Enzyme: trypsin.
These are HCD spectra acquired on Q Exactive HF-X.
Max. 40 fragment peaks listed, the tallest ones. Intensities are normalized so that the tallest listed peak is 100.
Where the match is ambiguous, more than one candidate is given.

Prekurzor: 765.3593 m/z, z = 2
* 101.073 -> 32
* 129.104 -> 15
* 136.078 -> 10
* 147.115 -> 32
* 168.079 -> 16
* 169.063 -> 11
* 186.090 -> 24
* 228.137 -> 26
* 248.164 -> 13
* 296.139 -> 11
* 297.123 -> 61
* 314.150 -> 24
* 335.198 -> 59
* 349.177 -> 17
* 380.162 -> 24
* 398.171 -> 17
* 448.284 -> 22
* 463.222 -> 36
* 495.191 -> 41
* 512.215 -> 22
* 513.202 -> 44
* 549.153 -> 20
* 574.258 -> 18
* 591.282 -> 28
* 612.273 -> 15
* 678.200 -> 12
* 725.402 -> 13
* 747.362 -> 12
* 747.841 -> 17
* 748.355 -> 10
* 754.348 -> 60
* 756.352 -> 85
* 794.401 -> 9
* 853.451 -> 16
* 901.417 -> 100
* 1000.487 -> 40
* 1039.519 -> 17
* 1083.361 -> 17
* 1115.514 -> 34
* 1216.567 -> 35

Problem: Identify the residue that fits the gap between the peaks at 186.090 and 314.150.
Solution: The two peaks differ by 128.060; this matches glutamine (Q), residue mass 128.059.

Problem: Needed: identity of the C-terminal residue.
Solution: The residue is lysine (K).

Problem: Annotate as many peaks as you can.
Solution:
  901.417 y7
  756.352 parent-H2O(2+)
  297.123 b3-NH3
  754.348 y6
  513.202 b5-NH3
  1000.487 y8
  463.222 y4
  1216.567 y10
  1115.514 y9
  101.073 a1
  147.115 y1
  591.282 y5
  186.090 b2
  314.150 b3
  512.215 b5-H2O
  574.258 y5-NH3
  398.171 b4-NH3
  349.177 y3
  168.079 b2-H2O
  129.104 y1-H2O
  612.273 b6-NH3
  169.063 b2-NH3
  296.139 b3-H2O
  136.078 immonium Y

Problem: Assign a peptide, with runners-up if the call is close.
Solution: QGQTDVFYQNSDK [99%]

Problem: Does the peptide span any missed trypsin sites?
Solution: Missed sites: 0.